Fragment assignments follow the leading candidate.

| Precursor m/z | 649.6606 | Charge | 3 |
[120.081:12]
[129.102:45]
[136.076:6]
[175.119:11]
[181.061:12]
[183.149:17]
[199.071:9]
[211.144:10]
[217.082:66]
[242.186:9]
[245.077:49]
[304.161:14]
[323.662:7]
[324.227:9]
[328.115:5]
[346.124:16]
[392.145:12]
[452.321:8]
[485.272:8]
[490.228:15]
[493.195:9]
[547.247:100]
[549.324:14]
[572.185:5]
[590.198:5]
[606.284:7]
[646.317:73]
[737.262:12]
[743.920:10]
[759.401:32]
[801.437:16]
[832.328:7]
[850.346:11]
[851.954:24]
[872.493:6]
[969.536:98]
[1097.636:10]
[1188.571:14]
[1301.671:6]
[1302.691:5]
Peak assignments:
m/z 175.119: y1 +R
m/z 304.161: y2 +E
m/z 490.228: y4 +GE
m/z 547.247: y5 +G
m/z 646.317: y6 +V
m/z 323.662: y6^2+
m/z 759.401: y7 +I
m/z 872.493: y8 +I
m/z 969.536: y9 +P
m/z 485.272: y9^2+
m/z 1097.636: y10 +K
m/z 549.324: y10^2+
m/z 743.920: y13^2+ +EFL
m/z 801.437: y14^2+ +D
m/z 851.954: y15^2+ +T
m/z 245.077: b2 +DE
m/z 346.124: b3 +T
m/z 590.198: b5 +DE
m/z 737.262: b6 +F
m/z 850.346: b7 +L
m/z 1188.571: b10 +KPI
m/z 1301.671: b11 +I
m/z 328.115: b3-H2O
m/z 572.185: b5-H2O
m/z 832.328: b7-H2O
m/z 217.082: a2
m/z 183.149: int(PI-CO)
m/z 211.144: int(PI)
m/z 242.186: int(LK)
m/z 324.227: int(PII)
m/z 392.145: int(DEF)
m/z 452.321: int(LKPI)
m/z 493.195: int(TDEF)
m/z 120.081: imm. F
Ranking:
- DETDEFLKPIIVGGEER [99%]
Calculated monoisotopic mass: 1945.9633 Da; Protein match: 2,3-bisphosphoglycerate-independent phosphoglycerate mutase (AO090005001300, Q2UQD0); Protein positions: 237-253; Organism: Aspergillus oryzae; Measured neutral mass: 1945.960 Da; Residues whose order the peaks leave open: D1-E2, G14-E15

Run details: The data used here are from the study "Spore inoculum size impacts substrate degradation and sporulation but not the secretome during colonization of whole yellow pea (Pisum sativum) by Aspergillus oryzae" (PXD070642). The study's record names Lathyrus oleraceus and Aspergillus oryzae RIB40. Aqueous extracts of colonized peas; SDC lysis, TCEP/CAA reduction-alkylation, Lys-C/trypsin digestion, C18 cleanup; nanoLC C18 85 min gradient, Orbitrap Exploris 480 DDA HCD, technical triplicates. Sample details: material: aqueous extract of colonized pea; time: 7 days; medium: whole yellow pea (solid-state fermentation). The enzyme used for digestion was trypsin. Instrument = Orbitrap Exploris 480.